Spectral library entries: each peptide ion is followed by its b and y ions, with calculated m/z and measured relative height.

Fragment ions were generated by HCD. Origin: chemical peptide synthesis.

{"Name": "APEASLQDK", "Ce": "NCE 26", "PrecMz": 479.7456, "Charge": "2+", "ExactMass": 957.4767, "mz": [147.1128, 169.0972, 262.1397, 295.6609, 298.1397, 369.1768, 390.1983, 395.7007, 444.2271, 456.2089, 503.2824, 569.2930, 590.3144, 661.3515, 697.3515, 790.3941, 812.3785, 887.4469], "y": [2, 11, 3, 1, 7, 2, 3, 1, 100, 1, 3, 1, 10, 21, 1, 29, 1, 5], "assignment": ["y(1)", "b(2)", "y(2)", "y(5) 2+", "b(3)", "b(4)", "y(3)", "y(7) 2+", "y(8) 2+", "b(5)", "y(4)", "b(6)", "y(5)", "y(6)", "b(7)", "y(7)", "b(8)", "y(8)"]}

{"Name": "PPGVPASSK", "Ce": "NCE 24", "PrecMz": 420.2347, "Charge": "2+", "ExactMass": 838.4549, "mz": [147.1128, 195.1128, 234.1448, 252.1343, 321.1768, 351.2027, 371.7083, 489.2667, 519.2925, 606.3246, 645.3566, 693.3566, 742.4094], "y": [5, 3, 5, 1, 2, 8, 100, 21, 2, 4, 15, 5, 58], "assignment": ["y(1)", "b(2)", "y(2)", "b(3)", "y(3)", "b(4)", "y(8) 2+", "y(5)", "b(6)", "b(7)", "y(7)", "b(8)", "y(8)"]}

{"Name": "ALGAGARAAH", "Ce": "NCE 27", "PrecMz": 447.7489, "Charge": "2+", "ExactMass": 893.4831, "mz": [156.0768, 185.1284, 355.6883, 412.2303, 582.3107, 710.3693, 739.4210], "y": [19, 29, 40, 40, 35, 100, 22], "assignment": ["y(1)", "b(2)", "y(8) 2+", "y(9) 2+", "y(6)", "y(8)", "b(9)"]}

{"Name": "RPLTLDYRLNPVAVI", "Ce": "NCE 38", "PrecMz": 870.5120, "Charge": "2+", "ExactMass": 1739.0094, "mz": [231.1703, 254.1611, 367.2452, 508.2878, 581.3770, 621.8513, 670.3777, 696.4039, 719.9119, 755.4304, 804.9647, 859.4672, 1044.6200, 1159.6470, 1373.7787, 1486.8628, 1583.9155], "y": [4, 6, 4, 12, 8, 11, 5, 96, 7, 17, 15, 9, 100, 6, 7, 4, 19], "assignment": ["y(2)", "b(2)", "b(3)", "b(8) 2+", "b(5)", "b(10) 2+", "b(11) 2+", "b(6)", "b(12) 2+", "b(13) 2+", "b(14) 2+", "b(7)", "y(9)", "y(10)", "y(12)", "y(13)", "y(14)"]}

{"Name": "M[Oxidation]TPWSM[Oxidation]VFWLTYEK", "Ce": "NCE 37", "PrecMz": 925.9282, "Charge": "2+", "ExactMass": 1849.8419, "mz": [147.1128, 249.0903, 276.1554, 439.2187, 540.2664, 653.3505, 801.8867, 839.4298, 986.4982, 1085.5667, 1319.6340], "y": [53, 47, 44, 52, 100, 57, 10, 44, 51, 25, 11], "assignment": ["y(1)", "b(2)", "y(2)", "y(3)", "y(4)", "y(5)", "y(12) 2+", "y(6)", "y(7)", "y(8)", "y(10)"]}

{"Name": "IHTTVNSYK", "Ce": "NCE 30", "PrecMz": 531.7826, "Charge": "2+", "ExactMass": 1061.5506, "mz": [147.1128, 251.1503, 310.1761, 333.6821, 352.1979, 377.1981, 397.2082, 475.2405, 511.2511, 552.3140, 610.3195, 666.3569, 711.3672, 753.3890, 812.4149, 916.4523, 949.4738], "y": [10, 80, 5, 1, 9, 1, 5, 90, 7, 1, 5, 2, 18, 3, 100, 2, 4], "assignment": ["y(1)", "b(2)", "y(2)", "b(6) 2+", "b(3)", "b(7) 2+", "y(3)", "y(8) 2+", "y(4)", "b(5)", "y(5)", "b(6)", "y(6)", "b(7)", "y(7)", "b(8)", "y(8)"]}

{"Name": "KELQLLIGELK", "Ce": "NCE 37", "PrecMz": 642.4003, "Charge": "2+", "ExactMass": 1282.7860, "mz": [147.1128, 258.1448, 260.1969, 363.2314, 371.2289, 389.2395, 446.2609, 448.2842, 499.2875, 559.3450, 612.3715, 672.4291, 725.4556, 785.5131, 838.5397, 895.5612, 913.5717, 1024.6038, 1026.6558, 1137.6877, 1155.6984], "y": [68, 24, 87, 2, 33, 10, 100, 4, 7, 64, 22, 51, 30, 48, 12, 16, 23, 17, 44, 5, 20], "assignment": ["y(1)", "b(2)", "y(2)", "b(6) 2+", "b(3)", "y(3)", "y(4)", "b(8) 2+", "b(4)", "y(5)", "b(5)", "y(6)", "b(6)", "y(7)", "b(7)", "b(8)", "y(8)", "b(9)", "y(9)", "b(10)", "y(10)"]}

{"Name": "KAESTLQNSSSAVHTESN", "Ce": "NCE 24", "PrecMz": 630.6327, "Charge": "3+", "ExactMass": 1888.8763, "mz": [133.0608, 220.0928, 315.6765, 329.1819, 379.1774, 379.7058, 416.2140, 422.6934, 436.7273, 450.1831, 466.2094, 480.2433, 509.7254, 517.2617, 523.7593, 566.7469, 567.2753, 587.2420, 630.3457, 686.3104, 687.3182, 720.8575, 757.3475, 758.4043, 771.3813, 835.9026, 844.3795, 872.4472, 879.4186, 931.4116, 959.4792, 1018.4436, 1046.5112, 1132.4866], "y": [35, 28, 4, 4, 2, 13, 2, 9, 29, 3, 7, 62, 7, 17, 6, 11, 7, 16, 100, 19, 4, 6, 26, 40, 4, 47, 53, 15, 47, 50, 8, 14, 5, 14], "assignment": ["y(1)", "y(2)", "b(6) 2+", "b(3)", "y(7) 2+", "b(7) 2+", "b(4)", "y(8) 2+", "b(8) 2+", "y(4)", "y(9) 2+", "b(9) 2+", "y(10) 2+", "b(5)", "b(10) 2+", "y(11) 2+", "b(11) 2+", "y(5)", "b(6)", "y(6)", "y(13) 2+", "b(14) 2+", "y(7)", "b(7)", "b(15) 2+", "b(16) 2+", "y(8)", "b(8)", "b(17) 2+", "y(9)", "b(9)", "y(10)", "b(10)", "y(11)"]}

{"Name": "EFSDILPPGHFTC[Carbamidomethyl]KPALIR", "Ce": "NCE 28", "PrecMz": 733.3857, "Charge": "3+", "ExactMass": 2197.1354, "mz": [175.1190, 277.1183, 479.1772, 569.3770, 592.2613, 650.3531, 698.8795, 747.4059, 803.9479, 860.4900, 918.0035, 958.5502, 961.5195, 1105.6187, 1396.7518], "y": [4, 4, 5, 2, 6, 2, 10, 100, 19, 2, 2, 2, 8, 1, 3], "assignment": ["y(1)", "b(2)", "b(4)", "y(5)", "b(5)", "y(11) 2+", "y(12) 2+", "y(13) 2+", "y(14) 2+", "y(15) 2+", "y(16) 2+", "y(8)", "y(17) 2+", "y(9)", "y(12)"]}

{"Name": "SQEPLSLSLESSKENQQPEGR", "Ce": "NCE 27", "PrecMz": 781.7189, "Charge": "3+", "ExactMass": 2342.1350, "mz": [175.1190, 216.0979, 232.1404, 345.1405, 361.1830, 458.2358, 543.2703, 586.2944, 586.7864, 630.3024, 642.3093, 694.8237, 714.3529, 751.3657, 755.3934, 794.8817, 828.3959, 842.4254, 851.4238, 955.5095, 1085.5334, 1172.5654, 1259.5974, 1388.6400, 1501.7241, 1588.7561], "y": [5, 15, 15, 12, 3, 51, 3, 11, 5, 17, 6, 18, 8, 27, 11, 100, 13, 4, 53, 4, 28, 4, 11, 8, 3, 4], "assignment": ["y(1)", "b(2)", "y(2)", "b(3)", "y(3)", "y(4)", "y(9) 2+", "y(5)", "y(10) 2+", "y(11) 2+", "b(6)", "y(12) 2+", "y(6)", "y(13) 2+", "b(7)", "y(14) 2+", "y(7)", "b(8)", "y(15) 2+", "b(9)", "y(9)", "y(10)", "y(11)", "y(12)", "y(13)", "y(14)"]}

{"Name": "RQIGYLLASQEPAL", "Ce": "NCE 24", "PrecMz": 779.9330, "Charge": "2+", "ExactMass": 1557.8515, "mz": [132.1019, 203.1390, 285.1670, 300.1918, 398.2510, 422.7556, 429.2344, 455.2725, 458.2742, 501.7902, 557.2930, 565.8195, 618.3358, 630.3408, 644.3250, 678.8671, 714.3857, 715.3621, 731.4199, 828.4462, 844.5040, 915.5411, 941.5302, 1002.5731, 1130.6317, 1161.6150, 1259.6743, 1427.7642], "y": [1, 5, 2, 100, 4, 3, 8, 1, 4, 3, 4, 3, 7, 20, 7, 7, 12, 7, 11, 3, 19, 23, 2, 7, 14, 1, 83, 1], "assignment": ["y(1)", "y(2)", "b(2)", "y(3)", "b(3)", "b(7) 2+", "y(4)", "b(4)", "b(8) 2+", "b(9) 2+", "y(5)", "b(10) 2+", "b(5)", "b(11) 2+", "y(6)", "b(12) 2+", "b(13) 2+", "y(7)", "b(6)", "y(8)", "b(7)", "b(8)", "y(9)", "b(9)", "b(10)", "y(11)", "b(11)", "b(13)"]}

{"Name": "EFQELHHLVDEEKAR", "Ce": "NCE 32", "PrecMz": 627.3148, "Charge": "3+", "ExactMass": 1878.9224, "mz": [175.1190, 277.1183, 374.2510, 405.1768, 480.2614, 503.2936, 548.7909, 617.3204, 632.3362, 673.8624, 738.3837, 747.3632, 802.4130, 846.4316, 853.4127, 959.5156, 1096.5746], "y": [79, 16, 21, 12, 14, 21, 65, 98, 51, 48, 65, 100, 58, 90, 16, 74, 49], "assignment": ["y(1)", "b(2)", "y(3)", "b(3)", "y(8) 2+", "y(4)", "y(9) 2+", "y(10) 2+", "y(5)", "y(11) 2+", "y(12) 2+", "y(6)", "y(13) 2+", "y(7)", "b(14) 2+", "y(8)", "y(9)"]}

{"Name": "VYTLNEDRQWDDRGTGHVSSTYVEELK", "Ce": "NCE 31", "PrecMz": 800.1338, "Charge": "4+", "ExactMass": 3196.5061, "mz": [147.1128, 260.1969, 263.1390, 364.1867, 389.2395, 518.2820, 554.9531, 593.2953, 617.3505, 681.9804, 715.0032, 720.3563, 744.0139, 773.0246, 780.4138, 788.3840, 846.3923, 881.4615, 889.4394, 907.7548, 945.4495, 953.9376, 968.4935, 979.1321, 980.1128, 1022.4670, 1033.4866, 1055.5255, 1154.5940, 1420.6492], "y": [46, 42, 50, 19, 14, 16, 4, 17, 20, 23, 10, 11, 27, 6, 22, 21, 7, 15, 18, 21, 29, 36, 31, 100, 61, 72, 45, 70, 11, 18], "assignment": ["y(1)", "y(2)", "b(2)", "b(3)", "y(3)", "y(4)", "y(15) 3+", "y(16) 3+", "y(5)", "b(17) 3+", "b(18) 3+", "b(6)", "b(19) 3+", "b(20) 3+", "y(6)", "y(20) 3+", "b(13) 2+", "y(7)", "y(16) 2+", "y(23) 3+", "y(24) 3+", "b(16) 2+", "y(8)", "y(25) 3+", "b(25) 3+", "b(17) 2+", "y(26) 3+", "y(9)", "y(10)", "b(11)"]}